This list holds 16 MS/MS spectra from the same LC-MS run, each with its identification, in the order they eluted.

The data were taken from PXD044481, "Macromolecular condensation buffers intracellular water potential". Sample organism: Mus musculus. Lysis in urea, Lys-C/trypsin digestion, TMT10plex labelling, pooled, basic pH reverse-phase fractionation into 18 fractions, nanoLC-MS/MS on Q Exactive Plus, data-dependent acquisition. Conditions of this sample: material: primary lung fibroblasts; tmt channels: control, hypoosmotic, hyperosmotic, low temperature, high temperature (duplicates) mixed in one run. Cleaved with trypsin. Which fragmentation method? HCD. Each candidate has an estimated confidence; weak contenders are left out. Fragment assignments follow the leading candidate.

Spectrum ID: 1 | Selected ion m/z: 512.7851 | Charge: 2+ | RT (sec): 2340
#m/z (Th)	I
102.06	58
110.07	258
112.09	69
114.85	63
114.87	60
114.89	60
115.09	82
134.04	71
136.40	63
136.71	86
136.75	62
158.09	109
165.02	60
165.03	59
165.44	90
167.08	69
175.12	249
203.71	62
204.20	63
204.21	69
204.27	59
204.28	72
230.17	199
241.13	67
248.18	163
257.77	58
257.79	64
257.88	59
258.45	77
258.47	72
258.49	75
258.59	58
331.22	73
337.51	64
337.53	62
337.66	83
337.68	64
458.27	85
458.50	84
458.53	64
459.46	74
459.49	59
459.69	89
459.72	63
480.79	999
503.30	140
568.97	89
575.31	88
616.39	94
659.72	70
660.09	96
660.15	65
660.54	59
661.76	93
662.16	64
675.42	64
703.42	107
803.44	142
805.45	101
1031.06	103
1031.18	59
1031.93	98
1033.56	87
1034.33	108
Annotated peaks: 175.12 [y1] | 331.22 [b1] | 503.30 [b3] | 616.39 [b4] | 703.42 [b5] | 158.09 [y1-NH3] | 458.27 [y4-CH4SO] | 675.42 [a5] | 480.79 [parent-CH4SO++] | 112.09 [immonium R-NH3] | 230.17 [tag ion]
ID: [+229.1629]-TATLSM[+15.9949]R
Certainty: fairly high
Other contenders: nothing close
Modifications: a TMT 6/10/11-plex tag on the N-terminus and oxidation on M6

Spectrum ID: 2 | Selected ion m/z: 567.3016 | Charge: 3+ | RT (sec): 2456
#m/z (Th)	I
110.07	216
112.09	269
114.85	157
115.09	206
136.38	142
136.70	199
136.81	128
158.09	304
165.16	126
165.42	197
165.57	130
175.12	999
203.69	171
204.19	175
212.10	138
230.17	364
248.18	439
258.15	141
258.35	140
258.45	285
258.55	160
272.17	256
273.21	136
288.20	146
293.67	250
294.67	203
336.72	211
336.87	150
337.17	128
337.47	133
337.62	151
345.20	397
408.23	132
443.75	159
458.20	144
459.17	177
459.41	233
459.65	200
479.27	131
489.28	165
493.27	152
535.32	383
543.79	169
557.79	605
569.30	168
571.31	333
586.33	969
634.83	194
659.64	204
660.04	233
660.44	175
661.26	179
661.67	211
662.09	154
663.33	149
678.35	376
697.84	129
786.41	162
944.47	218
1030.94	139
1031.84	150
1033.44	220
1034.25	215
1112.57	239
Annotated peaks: 175.12 [y1] | 288.20 [y2] | 489.28 [y5] | 586.33 [y6] | 293.67 [y6++] | 786.41 [y8] | 944.47 [y10] | 1112.57 [y12] | 678.35 [y14++] | 345.20 [b1] | 294.67 [b3++] | 493.27 [b8++] | 557.79 [b9++] | 634.83 [b11++] | 663.33 [b12++] | 158.09 [y1-NH3] | 569.30 [y6-NH3] | 571.31 [b3-NH3] | 697.84 [b13-H2O++] | 212.10 [internal PGG] | 112.09 [immonium R-NH3] | 230.17 [tag ion]
ID: [+229.1629]-DSRPASAAEPGGSLR
Certainty: high
Other contenders: nothing close
Modifications: a TMT 6/10/11-plex tag on the N-terminus

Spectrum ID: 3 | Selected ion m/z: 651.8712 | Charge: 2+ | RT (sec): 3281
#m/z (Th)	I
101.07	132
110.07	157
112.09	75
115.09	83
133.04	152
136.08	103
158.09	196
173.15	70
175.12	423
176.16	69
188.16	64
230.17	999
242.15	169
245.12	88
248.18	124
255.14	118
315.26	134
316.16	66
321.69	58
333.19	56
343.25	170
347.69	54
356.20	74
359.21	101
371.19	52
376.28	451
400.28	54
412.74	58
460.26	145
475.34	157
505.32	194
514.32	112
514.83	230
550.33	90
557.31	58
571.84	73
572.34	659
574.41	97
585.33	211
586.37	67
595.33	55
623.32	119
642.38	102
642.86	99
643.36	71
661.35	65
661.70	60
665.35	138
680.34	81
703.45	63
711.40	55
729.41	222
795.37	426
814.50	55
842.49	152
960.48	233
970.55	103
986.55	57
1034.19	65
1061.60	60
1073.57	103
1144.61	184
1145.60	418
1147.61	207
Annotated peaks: 175.12 [y1] | 333.19 [y3] | 661.35 [y6] | 960.48 [y9] | 343.25 [b1] | 400.28 [b2] | 514.32 [b3] | 642.38 [b4] | 729.41 [b5] | 842.49 [b6] | 970.55 [b7] | 158.09 [y1-NH3] | 245.12 [y2-NH3] | 316.16 [y3-NH3] | 557.31 [y5-NH3] | 711.40 [b5-H2O] | 315.26 [a1] | 814.50 [a6] | 642.86 [parent-H2O++] | 643.36 [parent-NH3++] | 101.07 [immonium Q] | 112.09 [immonium R-NH3] | 230.17 [tag ion]
ID: [+229.1629]-LGNQSLQASR
Certainty: high
Other contenders: nothing close
Modifications: a TMT 6/10/11-plex tag on the N-terminus

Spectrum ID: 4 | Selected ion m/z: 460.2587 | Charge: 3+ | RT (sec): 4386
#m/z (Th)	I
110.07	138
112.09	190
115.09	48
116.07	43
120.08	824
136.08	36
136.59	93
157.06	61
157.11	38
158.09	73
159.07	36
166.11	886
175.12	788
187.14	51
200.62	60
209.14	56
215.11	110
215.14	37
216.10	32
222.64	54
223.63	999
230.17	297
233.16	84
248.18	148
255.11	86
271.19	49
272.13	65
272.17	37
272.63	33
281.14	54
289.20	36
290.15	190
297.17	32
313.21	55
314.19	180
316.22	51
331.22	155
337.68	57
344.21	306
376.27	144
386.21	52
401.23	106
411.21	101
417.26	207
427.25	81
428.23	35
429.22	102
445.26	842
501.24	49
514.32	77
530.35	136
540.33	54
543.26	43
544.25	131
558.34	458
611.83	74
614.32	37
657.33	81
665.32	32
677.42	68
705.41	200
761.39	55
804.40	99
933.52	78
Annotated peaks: 175.12 [y1] | 331.22 [y2] | 166.11 [y2++] | 223.63 [y3++] | 281.14 [y4++] | 337.68 [y5++] | 411.21 [y6++] | 344.21 [b1] | 445.26 [b2] | 558.34 [b3] | 705.41 [b4] | 933.52 [b6] | 157.11 [y1-H2O] | 158.09 [y1-NH3] | 313.21 [y2-H2O] | 314.19 [y2-NH3] | 429.22 [y3-NH3] | 215.11 [y3-NH3++] | 543.26 [y4-H2O] | 544.25 [y4-NH3] | 272.13 [y4-H2O++] | 272.63 [y4-NH3++] | 657.33 [y5-NH3] | 804.40 [y6-NH3] | 427.25 [b2-H2O] | 428.23 [b2-NH3] | 540.33 [b3-H2O] | 316.22 [a1] | 417.26 [a2] | 530.35 [a3] | 677.42 [a4] | 187.14 [internal TL-CO] | 215.14 [internal TL] | 112.09 [immonium R-NH3] | 120.08 [immonium F] | 230.17 [tag ion]
ID: [+229.1629]-NTLFIDDRR
Certainty: high
Other contenders: nothing close
Modifications: a TMT 6/10/11-plex tag on the N-terminus

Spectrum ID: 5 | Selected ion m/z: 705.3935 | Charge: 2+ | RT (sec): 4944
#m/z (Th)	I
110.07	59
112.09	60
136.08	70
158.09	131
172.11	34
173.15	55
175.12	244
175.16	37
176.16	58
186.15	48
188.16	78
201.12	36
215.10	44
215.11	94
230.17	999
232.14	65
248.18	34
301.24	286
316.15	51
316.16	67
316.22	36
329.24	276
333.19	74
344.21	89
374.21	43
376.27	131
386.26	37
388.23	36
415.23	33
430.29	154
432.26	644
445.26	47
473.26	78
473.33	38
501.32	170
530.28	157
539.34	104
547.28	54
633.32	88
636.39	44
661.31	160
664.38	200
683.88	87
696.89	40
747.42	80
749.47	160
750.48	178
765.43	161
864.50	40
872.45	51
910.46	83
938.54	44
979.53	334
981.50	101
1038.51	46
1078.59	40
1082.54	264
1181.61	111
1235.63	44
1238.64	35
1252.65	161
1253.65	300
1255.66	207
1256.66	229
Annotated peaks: 376.27 [y1] | 539.34 [y2] | 749.47 [y4] | 344.21 [b1] | 473.26 [b2] | 530.28 [b3] | 661.31 [b4] | 316.22 [a1] | 445.26 [a2] | 633.32 [a4] | 696.89 [parent-NH3++] | 136.08 [immonium Y] | 230.17 [tag ion]
ID: [+229.1629]-NEGMPIYK[+229.1629]
Certainty: high
Other contenders: nothing close
Modifications: a TMT 6/10/11-plex tag on the N-terminus and a TMT 6/10/11-plex tag on K8

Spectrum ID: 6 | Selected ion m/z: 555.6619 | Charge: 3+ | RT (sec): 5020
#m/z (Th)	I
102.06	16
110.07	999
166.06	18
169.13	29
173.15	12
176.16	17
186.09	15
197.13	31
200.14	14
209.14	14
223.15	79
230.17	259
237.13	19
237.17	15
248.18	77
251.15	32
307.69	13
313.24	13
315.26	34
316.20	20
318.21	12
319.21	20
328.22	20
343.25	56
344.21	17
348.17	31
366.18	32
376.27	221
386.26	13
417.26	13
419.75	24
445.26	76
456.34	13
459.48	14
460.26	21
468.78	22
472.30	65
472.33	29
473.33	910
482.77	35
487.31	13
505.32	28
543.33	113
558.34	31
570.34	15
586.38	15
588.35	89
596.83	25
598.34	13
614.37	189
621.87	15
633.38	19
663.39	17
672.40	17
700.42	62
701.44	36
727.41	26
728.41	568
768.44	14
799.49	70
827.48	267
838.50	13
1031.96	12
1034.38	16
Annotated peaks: 376.27 [y1] | 473.33 [y2] | 237.17 [y2++] | 588.35 [y3] | 701.44 [y4] | 838.50 [y5] | 419.75 [y5++] | 343.25 [b1] | 472.30 [b2] | 543.33 [b3] | 614.37 [b4] | 728.41 [b5] | 827.48 [b6] | 482.77 [b7++] | 596.83 [b9++] | 570.34 [y3-H2O] | 315.26 [a1] | 586.38 [a4] | 700.42 [a5] | 799.49 [a6] | 186.09 [internal AN] | 209.14 [internal VH-CO] | 223.15 [internal HI-CO] | 237.13 [internal VH] | 251.15 [internal HI] | 366.18 [internal HID] | 102.06 [immonium E] | 110.07 [immonium H] | 230.17 [tag ion]
ID: [+229.1629]-IEAANVHIDPK[+229.1629]
Certainty: high
Other contenders: nothing close
Modifications: a TMT 6/10/11-plex tag on the N-terminus and a TMT 6/10/11-plex tag on K11

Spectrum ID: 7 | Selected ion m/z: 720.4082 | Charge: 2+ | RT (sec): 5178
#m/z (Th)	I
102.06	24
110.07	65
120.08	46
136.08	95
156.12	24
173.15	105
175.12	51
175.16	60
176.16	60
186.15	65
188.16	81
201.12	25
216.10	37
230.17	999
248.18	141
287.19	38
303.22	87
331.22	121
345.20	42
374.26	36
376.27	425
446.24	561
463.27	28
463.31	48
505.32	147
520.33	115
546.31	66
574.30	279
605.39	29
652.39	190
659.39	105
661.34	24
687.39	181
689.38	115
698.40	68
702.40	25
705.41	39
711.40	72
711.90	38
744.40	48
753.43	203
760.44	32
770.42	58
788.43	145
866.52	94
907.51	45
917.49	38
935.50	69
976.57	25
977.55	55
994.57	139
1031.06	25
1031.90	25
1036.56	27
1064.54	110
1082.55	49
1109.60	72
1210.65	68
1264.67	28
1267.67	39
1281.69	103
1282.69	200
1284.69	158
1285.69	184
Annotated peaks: 376.27 [y1] | 505.32 [y2] | 652.39 [y3] | 753.43 [y4] | 866.52 [y5] | 994.57 [y6] | 1109.60 [y7] | 331.22 [b1] | 446.24 [b2] | 574.30 [b3] | 687.39 [b4] | 788.43 [b5] | 935.50 [b6] | 1064.54 [b7] | 976.57 [y6-H2O] | 977.55 [y6-NH3] | 770.42 [b5-H2O] | 917.49 [b6-H2O] | 303.22 [a1] | 546.31 [a3] | 659.39 [a4] | 760.44 [a5] | 907.51 [a6] | 711.40 [parent-H2O++] | 711.90 [parent-NH3++] | 102.06 [immonium E] | 120.08 [immonium F] | 230.17 [tag ion]
ID: [+229.1629]-TDQLTFEK[+229.1629]
Certainty: high
Other contenders: nothing close
Modifications: a TMT 6/10/11-plex tag on the N-terminus and a TMT 6/10/11-plex tag on K8

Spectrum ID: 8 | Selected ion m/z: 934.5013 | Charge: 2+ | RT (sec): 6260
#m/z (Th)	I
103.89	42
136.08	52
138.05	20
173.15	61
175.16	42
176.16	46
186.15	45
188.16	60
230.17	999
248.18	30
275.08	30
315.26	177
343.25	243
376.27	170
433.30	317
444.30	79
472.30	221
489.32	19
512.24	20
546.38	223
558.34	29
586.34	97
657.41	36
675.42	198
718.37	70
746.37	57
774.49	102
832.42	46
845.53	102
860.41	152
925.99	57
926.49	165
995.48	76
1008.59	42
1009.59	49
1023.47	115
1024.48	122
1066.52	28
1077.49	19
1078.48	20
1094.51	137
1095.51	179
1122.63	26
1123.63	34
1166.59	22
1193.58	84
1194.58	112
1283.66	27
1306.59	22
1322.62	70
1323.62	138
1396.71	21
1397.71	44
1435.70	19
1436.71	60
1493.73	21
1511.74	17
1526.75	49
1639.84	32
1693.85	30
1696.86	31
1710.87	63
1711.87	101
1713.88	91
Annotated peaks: 376.27 [y1] | 433.30 [y2] | 546.38 [y3] | 675.42 [y4] | 774.49 [y5] | 845.53 [y6] | 1008.59 [y7] | 1122.63 [y8] | 1396.71 [y10] | 343.25 [b1] | 472.30 [b2] | 586.34 [b3] | 746.37 [b4] | 860.41 [b5] | 1023.47 [b6] | 1094.51 [b7] | 1193.58 [b8] | 1322.62 [b9] | 1435.70 [b10] | 657.41 [y4-H2O] | 1077.49 [b7-NH3] | 315.26 [a1] | 444.30 [a2] | 558.34 [a3] | 718.37 [a4] | 832.42 [a5] | 995.48 [a6] | 1066.52 [a7] | 925.99 [parent-NH3++] | 275.08 [internal NC[+57.0215]] | 136.08 [immonium Y] | 230.17 [tag ion] | 1009.59 [y7 13C] | 1024.48 [b6 13C] | 1078.48 [b7-NH3 13C] | 1095.51 [b7 13C] | 1123.63 [y8 13C] | 1194.58 [b8 13C]
ID: [+229.1629]-LENC[+57.0215]NYAVELGK[+229.1629]
Certainty: fairly high
Other contenders: [+229.1629]-IENC[+57.0215]NYAVELGK[+229.1629] - very low
I/L variants: identical fragment masses.
Modifications: a TMT 6/10/11-plex tag on the N-terminus, carbamidomethylation on C4 and a TMT 6/10/11-plex tag on K12

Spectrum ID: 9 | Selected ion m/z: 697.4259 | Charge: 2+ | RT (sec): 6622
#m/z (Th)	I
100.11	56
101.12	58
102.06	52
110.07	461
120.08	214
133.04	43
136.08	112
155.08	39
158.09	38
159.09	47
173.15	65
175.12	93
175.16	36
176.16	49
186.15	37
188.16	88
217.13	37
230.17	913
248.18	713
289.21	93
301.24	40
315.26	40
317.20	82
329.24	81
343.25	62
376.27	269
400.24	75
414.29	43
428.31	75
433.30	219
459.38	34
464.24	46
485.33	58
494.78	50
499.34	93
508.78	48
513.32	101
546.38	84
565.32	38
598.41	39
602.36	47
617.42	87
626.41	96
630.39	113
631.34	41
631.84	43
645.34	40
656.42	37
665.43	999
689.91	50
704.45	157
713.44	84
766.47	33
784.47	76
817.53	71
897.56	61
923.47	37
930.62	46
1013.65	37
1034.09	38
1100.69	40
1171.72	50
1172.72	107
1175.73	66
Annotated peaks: 376.27 [y1] | 433.30 [y2] | 546.38 [y3] | 617.42 [y4] | 704.45 [y5] | 817.53 [y6] | 930.62 [y7] | 317.20 [b1] | 464.24 [b2] | 1013.65 [y8-CH4SO] | 400.24 [b2-CH4SO] | 513.32 [b3-CH4SO] | 626.41 [b4-CH4SO] | 713.44 [b5-CH4SO] | 784.47 [b6-CH4SO] | 897.56 [b7-CH4SO] | 289.21 [a1] | 665.43 [parent-CH4SO++] | 230.17 [tag ion]
ID: [+229.1629]-SM[+15.9949]LLSAIGK[+229.1629]
Certainty: high
Other contenders: nothing close
Modifications: a TMT 6/10/11-plex tag on the N-terminus, oxidation on M2 and a TMT 6/10/11-plex tag on K9

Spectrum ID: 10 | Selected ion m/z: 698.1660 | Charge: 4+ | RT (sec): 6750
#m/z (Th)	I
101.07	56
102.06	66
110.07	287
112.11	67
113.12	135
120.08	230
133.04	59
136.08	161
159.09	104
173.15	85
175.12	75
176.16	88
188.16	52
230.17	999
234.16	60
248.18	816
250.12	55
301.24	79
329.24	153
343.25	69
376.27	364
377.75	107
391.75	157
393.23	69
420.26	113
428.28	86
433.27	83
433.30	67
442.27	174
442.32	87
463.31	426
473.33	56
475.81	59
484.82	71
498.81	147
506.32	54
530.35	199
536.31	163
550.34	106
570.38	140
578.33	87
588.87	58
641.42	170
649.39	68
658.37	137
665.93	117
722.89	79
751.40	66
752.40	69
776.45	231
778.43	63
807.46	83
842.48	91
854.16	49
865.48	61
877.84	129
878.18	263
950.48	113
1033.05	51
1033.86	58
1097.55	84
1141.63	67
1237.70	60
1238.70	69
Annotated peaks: 376.27 [y1] | 463.31 [y2] | 578.33 [y3] | 588.87 [y7++] | 550.34 [y9+++] | 343.25 [b1] | 842.48 [b6] | 1141.63 [b9] | 807.46 [b11++] | 776.45 [b16+++] | 102.06 [immonium E] | 230.17 [tag ion]
ID: [+229.1629]-LEGELALADK[+229.1629]DVAAK[+229.1629]DSK[+229.1629]
Certainty: fairly high
Other contenders: nothing close
Modifications: a TMT 6/10/11-plex tag on the N-terminus, a TMT 6/10/11-plex tag on K10, a TMT 6/10/11-plex tag on K15 and a TMT 6/10/11-plex tag on K18

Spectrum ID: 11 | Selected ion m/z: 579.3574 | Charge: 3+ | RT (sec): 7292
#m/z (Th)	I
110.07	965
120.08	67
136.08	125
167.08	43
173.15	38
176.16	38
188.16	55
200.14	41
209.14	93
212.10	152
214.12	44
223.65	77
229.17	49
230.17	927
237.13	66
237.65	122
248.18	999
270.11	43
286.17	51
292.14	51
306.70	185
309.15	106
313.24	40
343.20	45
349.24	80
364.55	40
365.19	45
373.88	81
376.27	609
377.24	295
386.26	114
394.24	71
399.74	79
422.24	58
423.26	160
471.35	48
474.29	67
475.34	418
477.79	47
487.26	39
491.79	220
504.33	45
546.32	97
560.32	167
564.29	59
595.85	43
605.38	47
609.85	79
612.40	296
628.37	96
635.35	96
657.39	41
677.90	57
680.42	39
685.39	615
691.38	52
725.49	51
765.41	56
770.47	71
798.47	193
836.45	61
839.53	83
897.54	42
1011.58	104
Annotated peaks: 376.27 [y1] | 475.34 [y2] | 612.40 [y3] | 306.70 [y3++] | 725.49 [y4] | 839.53 [y5] | 680.42 [y10++] | 377.24 [b1] | 474.29 [b2] | 685.39 [b4] | 798.47 [b5] | 897.54 [b6] | 1011.58 [b7] | 349.24 [a1] | 657.39 [a4] | 770.47 [a5] | 209.14 [internal HV-CO] | 212.10 [internal PN] | 214.12 [internal VN] | 237.13 [internal HV] | 309.15 [internal PPN] | 365.19 [internal NIH] | 422.24 [internal PPNI] | 635.35 [internal PPNIVN] | 110.07 [immonium H] | 120.08 [immonium F] | 230.17 [tag ion]
ID: [+229.1629]-FPPNIVNIHVK[+229.1629]
Certainty: high
Other contenders: nothing close
Modifications: a TMT 6/10/11-plex tag on the N-terminus and a TMT 6/10/11-plex tag on K11

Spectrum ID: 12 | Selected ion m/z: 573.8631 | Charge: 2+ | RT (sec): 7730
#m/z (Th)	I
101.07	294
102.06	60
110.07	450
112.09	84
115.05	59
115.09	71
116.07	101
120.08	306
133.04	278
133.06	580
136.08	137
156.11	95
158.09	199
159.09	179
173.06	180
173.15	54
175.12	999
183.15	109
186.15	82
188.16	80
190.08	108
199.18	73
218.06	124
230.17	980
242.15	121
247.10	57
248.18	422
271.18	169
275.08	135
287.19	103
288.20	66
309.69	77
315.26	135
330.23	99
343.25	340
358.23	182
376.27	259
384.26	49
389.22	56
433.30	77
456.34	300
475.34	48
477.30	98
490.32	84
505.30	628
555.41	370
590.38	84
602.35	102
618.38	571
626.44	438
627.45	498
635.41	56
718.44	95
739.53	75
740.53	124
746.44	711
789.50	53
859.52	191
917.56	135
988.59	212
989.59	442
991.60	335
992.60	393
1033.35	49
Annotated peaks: 175.12 [y1] | 288.20 [y2] | 789.50 [y6] | 287.19 [b1] | 358.23 [b2] | 505.30 [b3] | 618.38 [b4] | 746.44 [b5] | 859.52 [b6] | 158.09 [y1-NH3] | 271.18 [y2-NH3] | 384.26 [y3-NH3] | 330.23 [a2] | 477.30 [a3] | 590.38 [a4] | 718.44 [a5] | 389.22 [internal FIQ] | 101.07 [immonium Q] | 112.09 [immonium R-NH3] | 120.08 [immonium F] | 230.17 [tag ion]
ID: [+229.1629]-GAFIQLLR
Certainty: high
Other contenders: nothing close
Modifications: a TMT 6/10/11-plex tag on the N-terminus

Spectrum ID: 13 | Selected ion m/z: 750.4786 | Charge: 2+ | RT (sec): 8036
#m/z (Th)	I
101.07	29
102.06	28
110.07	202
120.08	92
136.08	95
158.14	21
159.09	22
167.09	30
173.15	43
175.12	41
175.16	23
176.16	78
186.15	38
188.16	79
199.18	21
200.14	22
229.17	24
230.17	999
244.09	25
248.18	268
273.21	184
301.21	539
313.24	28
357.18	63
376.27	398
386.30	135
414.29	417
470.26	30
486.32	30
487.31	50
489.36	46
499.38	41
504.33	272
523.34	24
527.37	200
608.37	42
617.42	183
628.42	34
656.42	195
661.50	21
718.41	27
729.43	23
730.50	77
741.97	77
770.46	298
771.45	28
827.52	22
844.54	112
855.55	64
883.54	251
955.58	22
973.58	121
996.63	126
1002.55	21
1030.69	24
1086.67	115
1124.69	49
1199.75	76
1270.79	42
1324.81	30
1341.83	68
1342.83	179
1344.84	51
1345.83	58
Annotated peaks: 376.27 [y1] | 504.33 [y2] | 617.42 [y3] | 730.50 [y4] | 844.54 [y5] | 973.58 [y6] | 1086.67 [y7] | 1199.75 [y8] | 301.21 [b1] | 414.29 [b2] | 527.37 [b3] | 656.42 [b4] | 770.46 [b5] | 883.54 [b6] | 996.63 [b7] | 1124.69 [b8] | 486.32 [y2-H2O] | 827.52 [y5-NH3] | 955.58 [y6-H2O] | 273.21 [a1] | 386.30 [a2] | 499.38 [a3] | 628.42 [a4] | 855.55 [a6] | 741.97 [parent-NH3++] | 244.09 [internal EN] | 357.18 [internal IEN] | 470.26 [internal IIEN] | 101.07 [immonium Q] | 102.06 [immonium E] | 230.17 [tag ion]
ID: [+229.1629]-AIIENLIQK[+229.1629]
Certainty: high
Other contenders: nothing close
Modifications: a TMT 6/10/11-plex tag on the N-terminus and a TMT 6/10/11-plex tag on K9

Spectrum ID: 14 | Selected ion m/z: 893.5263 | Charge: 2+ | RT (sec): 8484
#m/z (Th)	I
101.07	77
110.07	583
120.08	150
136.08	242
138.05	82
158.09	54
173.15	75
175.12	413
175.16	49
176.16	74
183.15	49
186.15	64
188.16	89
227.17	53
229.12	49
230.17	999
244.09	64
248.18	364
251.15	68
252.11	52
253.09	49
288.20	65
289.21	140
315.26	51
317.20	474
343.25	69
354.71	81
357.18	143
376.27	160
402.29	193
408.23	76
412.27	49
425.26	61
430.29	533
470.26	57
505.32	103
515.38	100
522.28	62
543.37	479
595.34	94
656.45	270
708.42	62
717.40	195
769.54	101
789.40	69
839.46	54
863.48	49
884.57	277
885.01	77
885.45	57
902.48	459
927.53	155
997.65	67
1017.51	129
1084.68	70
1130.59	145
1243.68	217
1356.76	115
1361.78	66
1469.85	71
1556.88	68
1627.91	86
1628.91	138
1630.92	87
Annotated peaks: 175.12 [y1] | 288.20 [y2] | 425.26 [y3] | 789.40 [y6] | 902.48 [y7] | 1017.51 [y8] | 1130.59 [y9] | 1243.68 [y10] | 1356.76 [y11] | 1469.85 [y12] | 317.20 [b1] | 430.29 [b2] | 543.37 [b3] | 656.45 [b4] | 769.54 [b5] | 884.57 [b6] | 997.65 [b7] | 1084.68 [b8] | 1361.78 [b10] | 158.09 [y1-NH3] | 408.23 [y3-NH3] | 522.28 [y4-NH3] | 885.45 [y7-NH3] | 412.27 [b2-H2O] | 289.21 [a1] | 402.29 [a2] | 515.38 [a3] | 885.01 [parent-NH3++] | 227.17 [internal LI] | 229.12 [internal LD] | 251.15 [internal HL] | 252.11 [internal NH] | 110.07 [immonium H] | 136.08 [immonium Y] | 230.17 [tag ion]
ID: [+229.1629]-SLILLDLSYNHLR
Certainty: high
Other contenders: nothing close
Modifications: a TMT 6/10/11-plex tag on the N-terminus

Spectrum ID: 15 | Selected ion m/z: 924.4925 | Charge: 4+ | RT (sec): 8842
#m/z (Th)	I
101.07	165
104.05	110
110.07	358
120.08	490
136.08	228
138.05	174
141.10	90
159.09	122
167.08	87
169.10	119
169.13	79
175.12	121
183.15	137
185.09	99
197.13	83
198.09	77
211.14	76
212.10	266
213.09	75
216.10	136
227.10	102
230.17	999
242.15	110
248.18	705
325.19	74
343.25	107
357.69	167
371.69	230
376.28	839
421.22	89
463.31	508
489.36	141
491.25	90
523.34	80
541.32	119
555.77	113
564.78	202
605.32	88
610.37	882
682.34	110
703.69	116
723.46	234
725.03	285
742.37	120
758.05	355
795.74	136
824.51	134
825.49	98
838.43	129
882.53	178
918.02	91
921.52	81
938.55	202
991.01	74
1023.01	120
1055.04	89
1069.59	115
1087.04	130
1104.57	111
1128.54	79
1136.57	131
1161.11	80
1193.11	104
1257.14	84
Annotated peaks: 376.28 [y1] | 463.31 [y2] | 610.37 [y3] | 723.46 [y4] | 824.51 [y5] | 938.55 [y6] | 1069.59 [y7] | 343.25 [b1] | 605.32 [b3] | 742.37 [b4] | 371.69 [b4++] | 421.22 [b5++] | 1128.54 [b8] | 564.78 [b8++] | 1023.01 [b14++] | 682.34 [b14+++] | 1087.04 [b15++] | 725.03 [b15+++] | 1136.57 [b16++] | 758.05 [b16+++] | 1193.11 [b17++] | 795.74 [b17+++] | 1257.14 [b18++] | 838.43 [b18+++] | 921.52 [y6-NH3] | 541.32 [b3-CH4SO] | 491.25 [b7-H2O++] | 555.77 [b8-H2O++] | 167.08 [internal PS-H2O] | 185.09 [internal PS] | 198.09 [internal NT-H2O] | 216.10 [internal NT] | 227.10 [internal EP] | 242.15 [internal IQ] | 101.07 [immonium Q] | 104.05 [immonium M] | 110.07 [immonium H] | 120.08 [immonium F] | 230.17 [tag ion]
ID: [+229.1629]-LM[+15.9949]DHVGTEPSMK[+229.1629]EDQVIQLMNTIFSK[+229.1629]
Certainty: high
Other contenders: nothing close
Modifications: a TMT 6/10/11-plex tag on the N-terminus, oxidation on M2, a TMT 6/10/11-plex tag on K12 and a TMT 6/10/11-plex tag on K26

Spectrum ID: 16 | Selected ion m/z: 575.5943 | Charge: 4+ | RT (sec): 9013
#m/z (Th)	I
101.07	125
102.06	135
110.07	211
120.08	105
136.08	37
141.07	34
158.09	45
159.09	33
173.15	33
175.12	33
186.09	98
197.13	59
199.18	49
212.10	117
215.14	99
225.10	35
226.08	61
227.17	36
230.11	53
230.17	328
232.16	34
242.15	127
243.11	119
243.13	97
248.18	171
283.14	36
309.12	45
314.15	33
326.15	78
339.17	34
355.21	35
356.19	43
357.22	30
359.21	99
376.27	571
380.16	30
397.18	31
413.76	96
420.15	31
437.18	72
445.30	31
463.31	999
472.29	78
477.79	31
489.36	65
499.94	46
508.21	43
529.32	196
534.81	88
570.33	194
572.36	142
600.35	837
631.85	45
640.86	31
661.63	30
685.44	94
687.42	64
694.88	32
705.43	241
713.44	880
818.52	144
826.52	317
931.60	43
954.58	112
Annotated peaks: 376.27 [y1] | 463.31 [y2] | 232.16 [y2++] | 705.43 [y4] | 818.52 [y5] | 931.60 [y6] | 359.21 [b1] | 472.29 [b2] | 529.32 [b3] | 600.35 [b4] | 713.44 [b5] | 826.52 [b6] | 954.58 [b7] | 445.30 [y2-H2O] | 687.42 [y4-H2O] | 572.36 [a4] | 685.44 [a5] | 158.09 [internal NA-CO] | 186.09 [internal NA] | 199.18 [internal IL-CO] | 212.10 [internal AGT-H2O] | 215.14 [internal LE-CO] | 227.17 [internal IL] | 230.11 [internal AGT] | 242.15 [internal LQ] | 243.11 [internal QN] | 243.13 [internal LE] | 314.15 [internal QNA] | 356.19 [internal LQN] | 101.07 [immonium Q] | 102.06 [immonium E] | 230.17 [tag ion]
ID: [+229.1629]-EIGAILQNAGTAILELSK[+229.1629]
Certainty: high
Other contenders: nothing close
Modifications: a TMT 6/10/11-plex tag on the N-terminus and a TMT 6/10/11-plex tag on K18